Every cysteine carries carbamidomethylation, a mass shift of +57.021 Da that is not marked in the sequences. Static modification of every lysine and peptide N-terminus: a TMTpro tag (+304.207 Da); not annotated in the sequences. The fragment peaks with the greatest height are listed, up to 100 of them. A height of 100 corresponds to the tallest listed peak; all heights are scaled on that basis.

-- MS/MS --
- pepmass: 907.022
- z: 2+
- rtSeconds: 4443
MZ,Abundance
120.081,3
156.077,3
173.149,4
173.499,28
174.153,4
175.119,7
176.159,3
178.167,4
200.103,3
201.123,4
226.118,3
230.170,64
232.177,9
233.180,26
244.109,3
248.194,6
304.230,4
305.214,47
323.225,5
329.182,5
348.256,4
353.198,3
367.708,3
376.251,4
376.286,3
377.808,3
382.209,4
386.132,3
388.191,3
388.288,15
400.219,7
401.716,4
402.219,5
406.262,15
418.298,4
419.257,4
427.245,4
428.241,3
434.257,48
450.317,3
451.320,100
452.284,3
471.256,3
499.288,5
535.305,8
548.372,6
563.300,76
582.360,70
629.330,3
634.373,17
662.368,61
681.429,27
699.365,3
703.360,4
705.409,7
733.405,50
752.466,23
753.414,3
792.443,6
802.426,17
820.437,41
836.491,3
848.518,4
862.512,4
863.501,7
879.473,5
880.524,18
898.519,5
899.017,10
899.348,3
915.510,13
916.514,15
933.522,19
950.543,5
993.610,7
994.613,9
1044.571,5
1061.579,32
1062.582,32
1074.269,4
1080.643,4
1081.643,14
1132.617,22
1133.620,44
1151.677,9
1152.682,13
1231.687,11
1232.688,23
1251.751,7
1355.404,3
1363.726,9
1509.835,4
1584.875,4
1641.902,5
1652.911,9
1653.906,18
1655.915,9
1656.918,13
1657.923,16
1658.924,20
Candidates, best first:
- EEVASLQAVMK: 0.99
Mods: only the fixed ones; Elemental formula: C67[13C]14H139N15[15N]4O24S; Explained intensity: 61%; Backbone bonds with an ion: 10 of 10; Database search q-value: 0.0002; Protein match: Rab GTPase-binding effector protein 1 (Rabep1, O35550); Protein positions: 112-122; Protein's organism: Rattus norvegicus; Observed mass: 1812.029 Da
Assigned peaks: y1 451.320; y2 582.360; y3 681.429; y4 752.466; y5 880.524; y6 993.610; y7 1080.643; y8 1151.677; b1 434.257; b2 563.300; b3 662.368; b4 733.405; b5 820.437; b6 933.522; b7 1061.579; b8 1132.617; b9 1231.687; y5-NH3 863.501; b5-H2O 802.426; b6-H2O 915.510; a1 406.262; a2 535.305; a3 634.373; a4 705.409; a5 792.443; internal-QA 200.103; internal-SL 201.123; internal-SLQ 329.182; internal-ASLQ 400.219; cleaved tag 305.214; b6-H2O M+1 916.514; b7 M+1 1062.582; y8 M+1 1152.682

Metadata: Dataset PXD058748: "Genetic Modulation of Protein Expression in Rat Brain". Material from Rattus norvegicus was analysed. The sample: material: whole brain. Proteins were proteolysed with trypsin. Note that the data were acquired on Orbitrap Fusion with HCD fragmentation.